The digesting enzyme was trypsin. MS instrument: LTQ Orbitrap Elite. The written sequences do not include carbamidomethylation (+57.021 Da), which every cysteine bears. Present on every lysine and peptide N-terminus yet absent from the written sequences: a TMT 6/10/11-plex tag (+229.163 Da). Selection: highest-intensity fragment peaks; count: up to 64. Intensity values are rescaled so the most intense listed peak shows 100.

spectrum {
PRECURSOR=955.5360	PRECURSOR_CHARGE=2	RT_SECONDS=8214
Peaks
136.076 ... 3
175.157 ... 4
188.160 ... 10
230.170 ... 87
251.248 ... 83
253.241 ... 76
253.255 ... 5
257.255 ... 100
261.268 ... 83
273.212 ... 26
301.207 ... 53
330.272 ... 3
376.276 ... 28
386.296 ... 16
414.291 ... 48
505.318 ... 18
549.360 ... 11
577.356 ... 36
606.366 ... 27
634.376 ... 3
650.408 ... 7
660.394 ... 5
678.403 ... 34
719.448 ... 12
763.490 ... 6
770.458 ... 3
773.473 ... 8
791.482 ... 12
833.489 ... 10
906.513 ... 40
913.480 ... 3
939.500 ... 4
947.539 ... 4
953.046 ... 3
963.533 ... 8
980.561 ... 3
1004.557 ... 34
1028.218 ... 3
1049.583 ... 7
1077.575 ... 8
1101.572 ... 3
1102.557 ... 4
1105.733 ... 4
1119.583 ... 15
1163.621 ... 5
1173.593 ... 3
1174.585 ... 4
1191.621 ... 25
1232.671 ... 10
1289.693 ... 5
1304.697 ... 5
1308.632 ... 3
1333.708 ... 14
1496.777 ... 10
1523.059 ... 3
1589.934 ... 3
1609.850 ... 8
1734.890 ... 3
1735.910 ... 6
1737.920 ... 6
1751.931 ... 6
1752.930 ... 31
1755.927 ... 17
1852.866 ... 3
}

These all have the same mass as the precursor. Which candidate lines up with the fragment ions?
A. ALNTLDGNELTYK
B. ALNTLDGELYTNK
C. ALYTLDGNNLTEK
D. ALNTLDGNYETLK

C = ALYTLDGNNLTEK.

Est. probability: 99%
Fragment matches: Imm-Y (136.076); tag ion (230.170); a1+ (273.212); b1+ (301.207); y1+ (376.276); a2+ (386.296); b2+ (414.291); y2+ (505.318); a3+ (549.360); b3+ (577.356); y3+ (606.366); a4+ (650.408); b4-H2O+ (660.394); b4+ (678.403); y4+ (719.448); a5+ (763.490); b5-H2O+ (773.473); b5+ (791.482); y5+ (833.489); b6+ (906.513); y6+ (947.539); b7+ (963.533); y7+ (1004.557); a8+ (1049.583); b8+ (1077.575); y8-H2O+ (1101.572); y8-NH3+ (1102.557); y8+ (1119.583); a9+ (1163.621); b9-NH3+ (1174.585); b9+ (1191.621); y9+ (1232.671); b10+ (1304.697); y10+ (1333.708); y11+ (1496.777); y12+ (1609.850)